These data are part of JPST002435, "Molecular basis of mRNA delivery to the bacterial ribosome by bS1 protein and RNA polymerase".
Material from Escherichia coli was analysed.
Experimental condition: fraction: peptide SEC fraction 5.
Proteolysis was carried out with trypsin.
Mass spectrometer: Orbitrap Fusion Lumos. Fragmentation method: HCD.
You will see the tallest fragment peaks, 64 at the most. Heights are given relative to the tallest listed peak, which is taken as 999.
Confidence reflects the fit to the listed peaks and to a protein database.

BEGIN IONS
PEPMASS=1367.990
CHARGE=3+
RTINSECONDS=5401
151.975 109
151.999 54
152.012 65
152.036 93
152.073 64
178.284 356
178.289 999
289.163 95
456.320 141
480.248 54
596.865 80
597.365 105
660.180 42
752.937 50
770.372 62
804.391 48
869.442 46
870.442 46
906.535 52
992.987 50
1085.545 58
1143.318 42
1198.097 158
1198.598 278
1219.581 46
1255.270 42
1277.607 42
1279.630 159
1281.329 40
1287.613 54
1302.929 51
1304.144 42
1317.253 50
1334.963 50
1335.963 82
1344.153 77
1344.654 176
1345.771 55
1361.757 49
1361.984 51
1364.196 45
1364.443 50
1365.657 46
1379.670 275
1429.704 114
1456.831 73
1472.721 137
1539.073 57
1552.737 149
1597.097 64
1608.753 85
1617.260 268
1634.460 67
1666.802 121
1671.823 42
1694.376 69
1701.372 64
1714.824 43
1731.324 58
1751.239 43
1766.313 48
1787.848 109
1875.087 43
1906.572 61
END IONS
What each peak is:
480.248  y8 2+
1365.657  y11 +QYD
804.391  y13 2+ +LE
992.987  y16 2+ +TYL
1198.097  y20 2+
1279.630  y21 2+ +Y
1344.153  y22 2+ +E
1379.670  y23 2+ +A
1472.721  y25 2+ +SV
1552.737  y26 2+ +C(cam)
1617.260  y27 2+ +Q(deam)
1666.802  y28 2+ +V
1787.848  y30 2+ +NQ
770.372  b7
869.442  b8 +V
1219.581  y10-H2O
1608.753  y27-NH3 2+
1361.984  prec-H2O 3+
870.442  b8 M+1
1198.598  y20 2+ M+1
1344.654  y22 2+ M+1
Likeliest peptide: IEDGINQVQ(deam)C(cam)SVAEYPEAITYLLEQYDRVEAEEAR, probability 0.85
Modifications: deamidation on Q9 and carbamidomethylation on C10 | Calculated monoisotopic mass: 4100.9161 Da | Bond coverage: 13 of 34 | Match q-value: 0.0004 | Organism: Escherichia coli | Measured neutral mass: 4100.948 Da